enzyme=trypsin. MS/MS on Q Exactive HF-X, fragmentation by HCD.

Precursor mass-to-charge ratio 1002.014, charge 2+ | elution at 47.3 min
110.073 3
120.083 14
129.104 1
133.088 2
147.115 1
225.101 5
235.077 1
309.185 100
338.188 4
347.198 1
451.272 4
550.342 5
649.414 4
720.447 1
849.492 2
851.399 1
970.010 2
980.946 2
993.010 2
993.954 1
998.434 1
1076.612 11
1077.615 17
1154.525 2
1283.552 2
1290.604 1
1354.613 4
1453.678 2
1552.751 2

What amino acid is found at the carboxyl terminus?
It is lysine (K).

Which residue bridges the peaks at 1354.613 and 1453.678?
The gap amounts to 99.065; the matching residue is valine (V) at residue mass 99.068.

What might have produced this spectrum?
1. HSLIVVAEGVM[+15.9949]GGNEFAEK, probability 99%

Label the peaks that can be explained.
110.073 imm H, 120.083 imm F, 129.104 y1-H2O, 147.115 y1, 225.101 b2, 338.188 b3, 347.198 y3, 451.272 b4, 550.342 b5, 649.414 b6, 720.447 b7, 849.492 b8, 851.399 y8, 970.010 p-CH4SO++, 993.010 p-H2O++, 998.434 y9, 1154.525 y11, 1290.604 y13-CH4SO, 1354.613 y13, 1453.678 y14, 1552.751 y15

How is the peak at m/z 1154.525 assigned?
m/z 1154.525 corresponds to y11, i.e. the last 11 residues (GVMGGNEFAEK), charge 1+.

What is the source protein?
ATP-dependent 6-phosphofructokinase (pfkA, A0AAW9JY02, Carnobacterium maltaromaticum), residues 215 to 233.

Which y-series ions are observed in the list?
y1, y3, y8, y9, y11, y13, y14 and y15.